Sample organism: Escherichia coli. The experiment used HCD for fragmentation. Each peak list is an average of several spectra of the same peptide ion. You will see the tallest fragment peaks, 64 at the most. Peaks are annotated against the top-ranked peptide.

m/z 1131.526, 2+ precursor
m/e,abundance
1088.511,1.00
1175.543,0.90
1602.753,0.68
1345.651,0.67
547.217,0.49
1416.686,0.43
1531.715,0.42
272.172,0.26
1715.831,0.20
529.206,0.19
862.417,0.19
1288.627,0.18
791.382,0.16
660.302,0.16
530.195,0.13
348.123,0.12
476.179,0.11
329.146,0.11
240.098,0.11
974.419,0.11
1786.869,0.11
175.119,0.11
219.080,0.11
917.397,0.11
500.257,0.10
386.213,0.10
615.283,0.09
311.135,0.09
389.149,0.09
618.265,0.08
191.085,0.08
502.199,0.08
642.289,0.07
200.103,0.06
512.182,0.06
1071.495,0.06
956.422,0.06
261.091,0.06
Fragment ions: 175.119 (y1); 272.172 (y2); 386.213 (y3); 500.257 (y4); 791.382 (y6); 862.417 (y7); 1088.511 (y9); 1175.543 (y10); 1288.627 (y11); 1345.651 (y12); 1416.686 (y13); 1531.715 (y14); 1602.753 (y15); 1715.831 (y16); 1786.869 (y17); 219.080 (b2); 348.123 (b3); 476.179 (b4); 547.217 (b5); 660.302 (b6); 917.397 (b9); 974.419 (b10); 529.206 (b5-H2O); 530.195 (b5-NH3); 642.289 (b6-H2O); 956.422 (b10-H2O); 191.085 (a2); 200.103 (internal QA); 261.091 (internal ME); 311.135 (internal EQA-H2O); 329.146 (internal EQA); 389.149 (internal MEQ)
Possible identities: {"SMEQAIADAGLSPEAYQNNPR": "99%"}
PTMs: none | Monoisotopic mass: 2261.0383 Da | Intensity explained: 94% | Source protein: 3-oxoacyl-[acyl-carrier-protein] synthase 1 (fabB, P0A953) | Position in protein: 78-98 | Organism: Escherichia coli | Order taken from the database: S1-M2, P13-E14, Y16-Q17